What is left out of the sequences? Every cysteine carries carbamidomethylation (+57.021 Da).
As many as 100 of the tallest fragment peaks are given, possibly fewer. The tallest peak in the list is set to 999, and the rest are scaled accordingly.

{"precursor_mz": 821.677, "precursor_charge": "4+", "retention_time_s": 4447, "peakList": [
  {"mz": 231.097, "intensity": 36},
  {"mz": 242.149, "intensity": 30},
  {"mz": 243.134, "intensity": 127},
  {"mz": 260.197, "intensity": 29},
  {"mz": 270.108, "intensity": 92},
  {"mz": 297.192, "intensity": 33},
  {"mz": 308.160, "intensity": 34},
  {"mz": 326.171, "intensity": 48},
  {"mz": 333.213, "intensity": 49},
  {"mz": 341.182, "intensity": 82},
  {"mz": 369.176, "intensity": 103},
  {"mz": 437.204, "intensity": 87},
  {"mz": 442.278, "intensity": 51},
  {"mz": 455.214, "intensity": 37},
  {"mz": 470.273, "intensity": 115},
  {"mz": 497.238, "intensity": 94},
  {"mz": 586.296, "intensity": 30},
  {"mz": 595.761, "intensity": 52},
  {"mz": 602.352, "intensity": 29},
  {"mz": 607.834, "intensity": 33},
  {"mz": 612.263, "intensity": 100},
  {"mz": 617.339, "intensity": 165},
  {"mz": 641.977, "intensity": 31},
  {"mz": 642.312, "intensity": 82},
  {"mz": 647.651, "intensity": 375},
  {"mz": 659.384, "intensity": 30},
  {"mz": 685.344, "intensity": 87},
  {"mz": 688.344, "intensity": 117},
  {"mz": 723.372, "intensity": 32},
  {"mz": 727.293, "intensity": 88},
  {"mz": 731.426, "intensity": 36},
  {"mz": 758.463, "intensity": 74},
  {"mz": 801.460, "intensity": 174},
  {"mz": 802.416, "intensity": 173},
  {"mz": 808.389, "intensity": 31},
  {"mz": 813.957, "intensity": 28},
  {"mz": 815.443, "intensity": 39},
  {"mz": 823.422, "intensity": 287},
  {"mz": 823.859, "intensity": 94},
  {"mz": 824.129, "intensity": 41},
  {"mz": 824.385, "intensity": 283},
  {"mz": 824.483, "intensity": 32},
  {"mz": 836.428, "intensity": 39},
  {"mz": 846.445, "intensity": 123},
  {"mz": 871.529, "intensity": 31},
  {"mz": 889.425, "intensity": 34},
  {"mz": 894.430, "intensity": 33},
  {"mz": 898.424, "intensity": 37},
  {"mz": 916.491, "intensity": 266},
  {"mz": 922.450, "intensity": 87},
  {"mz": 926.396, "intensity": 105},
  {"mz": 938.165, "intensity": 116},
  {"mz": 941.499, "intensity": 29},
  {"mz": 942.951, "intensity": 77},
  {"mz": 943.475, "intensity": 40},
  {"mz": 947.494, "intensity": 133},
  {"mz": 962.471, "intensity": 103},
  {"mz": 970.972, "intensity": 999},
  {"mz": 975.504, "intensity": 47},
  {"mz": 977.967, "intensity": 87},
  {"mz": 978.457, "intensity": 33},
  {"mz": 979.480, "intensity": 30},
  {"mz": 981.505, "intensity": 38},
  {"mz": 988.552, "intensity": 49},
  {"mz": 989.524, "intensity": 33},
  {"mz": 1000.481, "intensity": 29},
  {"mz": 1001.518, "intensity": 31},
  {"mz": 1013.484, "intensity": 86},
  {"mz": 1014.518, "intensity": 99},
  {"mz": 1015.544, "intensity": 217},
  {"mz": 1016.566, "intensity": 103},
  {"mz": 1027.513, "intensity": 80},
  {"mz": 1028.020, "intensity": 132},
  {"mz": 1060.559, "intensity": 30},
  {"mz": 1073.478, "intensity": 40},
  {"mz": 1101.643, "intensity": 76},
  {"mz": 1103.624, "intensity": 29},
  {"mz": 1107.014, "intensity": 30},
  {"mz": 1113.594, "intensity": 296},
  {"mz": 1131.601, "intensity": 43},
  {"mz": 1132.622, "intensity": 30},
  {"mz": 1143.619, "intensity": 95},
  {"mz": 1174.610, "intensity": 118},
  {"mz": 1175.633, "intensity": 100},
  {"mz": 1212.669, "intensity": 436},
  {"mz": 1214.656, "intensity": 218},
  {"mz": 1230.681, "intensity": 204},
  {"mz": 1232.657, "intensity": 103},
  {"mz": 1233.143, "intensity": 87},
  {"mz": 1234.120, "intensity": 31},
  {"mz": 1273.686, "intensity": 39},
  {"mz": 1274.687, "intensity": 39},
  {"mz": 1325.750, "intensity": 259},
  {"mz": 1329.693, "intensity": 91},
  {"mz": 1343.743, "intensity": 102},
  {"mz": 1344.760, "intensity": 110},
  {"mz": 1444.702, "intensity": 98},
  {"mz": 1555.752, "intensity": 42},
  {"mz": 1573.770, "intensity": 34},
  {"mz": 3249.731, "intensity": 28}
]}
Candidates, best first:
1) ELTEPLHPTLVLPGDVQDDAQVDALFHSVK, very high
PTMs: none; Formula: C147H231N37O48; Intensity explained: 60%; Cleavages seen: 17 of 29; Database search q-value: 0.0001; Species: Synechocystis sp.; Observed mass: 3282.679 Da; Order not fixed by the main ion series: E1-L2, T3-H7, P8-L10, G14-D15, V16-Q17, A24-L25, S28-K30
Fragment annotation: 231.097 [int(TE)]; 243.134 [b2+]; 270.108 [int(PGD)]; 326.171 [b3-H2O+]; 333.213 [y3+]; 369.176 [int(PGDV)]; 455.214 [b4-H2O+]; 470.273 [y4+]; 497.238 [int(PGDVQ)]; 607.834 [y11++]; 612.263 [int(PGDVQD)]; 617.339 [y5+]; 647.651 [y18+++]; 659.384 [int(PLHPTL)]; 685.344 [y19+++]; 801.460 [y7+]; 802.416 [b7-H2O+]; 836.428 [y15++]; 916.491 [y8+]; 922.450 [y17++]; 962.471 [y18-NH3++]; 970.972 [y18++]; 1014.518 [y28+++]; 1015.544 [y9+]; 1027.513 [y19++]; 1028.020 [y19++ M+1]; 1113.594 [b10-H2O+]; 1131.601 [b10+]; 1143.619 [y10+]; 1212.669 [b11-H2O+]; 1214.656 [y11+]; 1230.681 [b11+]; 1232.657 [y23++]; 1325.750 [b12-H2O+]; 1329.693 [y12+]; 1343.743 [b12+]; 1444.702 [y13+]; 1555.752 [y14-NH3+]

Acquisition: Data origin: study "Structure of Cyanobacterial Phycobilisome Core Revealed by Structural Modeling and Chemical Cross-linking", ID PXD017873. Organism(s): Synechocystis sp. PCC 6803 substr. GT-S. The sample: treatment: BS3 chemical cross-linking. For digestion, trypsin was used. The peptides were measured on Q Exactive HF.